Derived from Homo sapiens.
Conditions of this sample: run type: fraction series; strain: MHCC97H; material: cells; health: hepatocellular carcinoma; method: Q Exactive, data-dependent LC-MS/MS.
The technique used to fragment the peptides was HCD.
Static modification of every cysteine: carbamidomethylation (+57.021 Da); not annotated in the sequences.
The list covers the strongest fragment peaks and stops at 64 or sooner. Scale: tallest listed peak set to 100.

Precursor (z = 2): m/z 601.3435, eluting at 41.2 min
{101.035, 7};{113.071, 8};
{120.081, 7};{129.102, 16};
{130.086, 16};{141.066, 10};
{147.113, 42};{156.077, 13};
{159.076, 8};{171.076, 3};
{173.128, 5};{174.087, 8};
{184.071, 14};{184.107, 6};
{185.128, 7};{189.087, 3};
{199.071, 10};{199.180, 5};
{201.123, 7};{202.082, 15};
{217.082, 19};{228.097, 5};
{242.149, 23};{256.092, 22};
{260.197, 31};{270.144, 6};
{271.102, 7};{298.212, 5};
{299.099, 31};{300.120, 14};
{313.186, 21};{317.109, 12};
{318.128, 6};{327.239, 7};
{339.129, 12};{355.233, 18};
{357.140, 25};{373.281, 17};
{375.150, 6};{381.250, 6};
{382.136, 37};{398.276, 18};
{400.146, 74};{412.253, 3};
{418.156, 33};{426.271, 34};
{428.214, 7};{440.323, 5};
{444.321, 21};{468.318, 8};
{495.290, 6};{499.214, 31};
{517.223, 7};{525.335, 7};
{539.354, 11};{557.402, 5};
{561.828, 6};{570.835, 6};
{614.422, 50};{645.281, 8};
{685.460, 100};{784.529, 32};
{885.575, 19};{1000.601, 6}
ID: [Carbamyl]-GTDTVAGLALIK
ID confidence: 99%
Mods: carbamylation on the N-terminus | Elemental formula: C52H92N14O18 | Theoretical neutral mass: 1200.6714 Da | Precursor mass error: +0.9 ppm | Matched intensity: 71% | Backbone bonds with an ion: 11 of 11 | Order not fixed by the main ion series: none
Explained peaks: y7 at 685.46, b4-H2O at 400.15, y6 at 614.42, y1 at 147.11, b4 at 418.16, y8 at 784.53, b5-H2O at 499.21, b3-H2O at 299.10, y2 at 260.20, int. AGL at 242.15, int. AGLA at 313.19, y4 at 444.32, y9 at 885.58, int. TD at 217.08, int. GLAL at 355.23, y3 at 373.28, y1-H2O at 129.10, y1-NH3 at 130.09, b2 at 202.08, int. TDT-H2O at 300.12, b2-H2O at 184.07, b3 at 317.11, int. TD-H2O at 199.07, b7 at 645.28, a2 at 174.09, b1 at 101.04, int. TV at 201.12, b5 at 517.22, int. LA at 185.13, int. TDT at 318.13, y10 at 1000.60, int. TV-CO at 173.13, y5 at 557.40, int. LAL at 298.21, int. TD-CO at 189.09